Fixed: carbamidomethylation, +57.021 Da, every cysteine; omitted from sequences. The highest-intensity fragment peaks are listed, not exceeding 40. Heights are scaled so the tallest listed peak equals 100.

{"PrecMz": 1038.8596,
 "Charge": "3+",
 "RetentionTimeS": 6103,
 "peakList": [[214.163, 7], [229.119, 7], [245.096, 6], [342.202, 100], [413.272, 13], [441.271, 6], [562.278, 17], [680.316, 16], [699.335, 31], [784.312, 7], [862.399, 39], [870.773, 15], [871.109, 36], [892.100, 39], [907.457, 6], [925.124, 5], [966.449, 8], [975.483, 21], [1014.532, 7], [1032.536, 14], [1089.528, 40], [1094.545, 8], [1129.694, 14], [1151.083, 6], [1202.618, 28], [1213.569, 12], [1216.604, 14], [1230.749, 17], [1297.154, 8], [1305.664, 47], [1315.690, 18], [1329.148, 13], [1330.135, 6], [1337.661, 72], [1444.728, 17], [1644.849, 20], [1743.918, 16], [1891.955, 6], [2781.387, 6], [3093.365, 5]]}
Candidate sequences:
- LVEVPM[+15.9949]ELCHFVSLEILNLYHNCIR, near certain
Mods: oxidation on M6
Calculated monoisotopic mass: 3113.5501 Da
Cleavages seen: 15 of 24
Protein match: Leucine-rich repeat and calponin homology domain-containing protein 1 (LRCH1, Q9Y2L9)
Protein's organism: Homo sapiens
Observed mass: 3113.557 Da
Peaks accounted for: internal VE 229.119; internal PM[+15.9949] 245.096; b3 342.202; b4 441.271; y4 562.278; y5 699.335; internal PM[+15.9949]ELCH 784.312; y6 862.399; y22³⁺ 925.124; y7 975.483; y16²⁺ 1014.532; y8 1089.528; y17²⁺ 1094.545; y18²⁺ 1151.083; y9 1202.618; y10 1315.690; y21-NH3²⁺ 1329.148; y21²⁺ 1337.661; y11 1444.728; y13 1644.849; y14 1743.918

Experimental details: Sampled organism(s): Homo sapiens. Experimental condition: strain: U2OS; extract: His10-SUMO-2 conjugate purification (denaturing). The digest was prepared with trypsin. Fragmented using HCD.